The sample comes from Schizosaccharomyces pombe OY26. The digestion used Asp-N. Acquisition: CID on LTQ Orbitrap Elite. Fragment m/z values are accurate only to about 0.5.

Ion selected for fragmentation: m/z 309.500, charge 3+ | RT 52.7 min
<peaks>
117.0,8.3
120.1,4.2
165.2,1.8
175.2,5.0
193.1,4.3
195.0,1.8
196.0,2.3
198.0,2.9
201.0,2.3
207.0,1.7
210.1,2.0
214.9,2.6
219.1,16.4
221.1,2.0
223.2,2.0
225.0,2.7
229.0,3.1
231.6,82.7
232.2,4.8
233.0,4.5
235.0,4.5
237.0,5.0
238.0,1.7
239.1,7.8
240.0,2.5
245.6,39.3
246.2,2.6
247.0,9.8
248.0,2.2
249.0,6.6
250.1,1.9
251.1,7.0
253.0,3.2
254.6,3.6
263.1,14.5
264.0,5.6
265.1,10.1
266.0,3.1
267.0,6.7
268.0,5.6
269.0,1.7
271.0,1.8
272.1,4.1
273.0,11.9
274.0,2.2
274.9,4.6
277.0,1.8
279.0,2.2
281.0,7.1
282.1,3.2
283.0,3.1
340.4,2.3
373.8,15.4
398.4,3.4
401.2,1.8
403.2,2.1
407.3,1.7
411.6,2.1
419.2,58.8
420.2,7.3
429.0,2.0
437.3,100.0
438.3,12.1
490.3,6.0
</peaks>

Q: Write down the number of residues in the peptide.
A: It contains 8 residues.

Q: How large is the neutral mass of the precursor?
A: The m/z less the proton mass (1.00728), all multiplied by 3, is 925.478 Da.

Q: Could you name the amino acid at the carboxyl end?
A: Leucine or isoleucine, L/I.

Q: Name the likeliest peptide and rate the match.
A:
#1 DRFAPHAL: 99%

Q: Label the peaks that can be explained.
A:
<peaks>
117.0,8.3 unassigned
120.1,4.2 Imm-F
165.2,1.8 unassigned
175.2,5.0 unassigned
193.1,4.3 unassigned
195.0,1.8 unassigned
196.0,2.3 unassigned
198.0,2.9 unassigned
201.0,2.3 unassigned
207.0,1.7 unassigned
210.1,2.0 unassigned
214.9,2.6 unassigned
219.1,16.4 y4++
221.1,2.0 unassigned
223.2,2.0 unassigned
225.0,2.7 unassigned
229.0,3.1 unassigned
231.6,82.7 unassigned
232.2,4.8 unassigned
233.0,4.5 unassigned
235.0,4.5 unassigned
237.0,5.0 unassigned
238.0,1.7 unassigned
239.1,7.8 unassigned
240.0,2.5 unassigned
245.6,39.3 b4++
246.2,2.6 unassigned
247.0,9.8 unassigned
248.0,2.2 unassigned
249.0,6.6 unassigned
250.1,1.9 unassigned
251.1,7.0 unassigned
253.0,3.2 unassigned
254.6,3.6 unassigned
263.1,14.5 unassigned
264.0,5.6 unassigned
265.1,10.1 unassigned
266.0,3.1 unassigned
267.0,6.7 unassigned
268.0,5.6 unassigned
269.0,1.7 unassigned
271.0,1.8 unassigned
272.1,4.1 b2
273.0,11.9 unassigned
274.0,2.2 unassigned
274.9,4.6 unassigned
277.0,1.8 unassigned
279.0,2.2 unassigned
281.0,7.1 unassigned
282.1,3.2 unassigned
283.0,3.1 unassigned
340.4,2.3 unassigned
373.8,15.4 unassigned
398.4,3.4 unassigned
401.2,1.8 unassigned
403.2,2.1 unassigned
407.3,1.7 unassigned
411.6,2.1 unassigned
419.2,58.8 b3
420.2,7.3 b3 M+1
429.0,2.0 unassigned
437.3,100.0 y4
438.3,12.1 y4 M+1
490.3,6.0 b4
</peaks>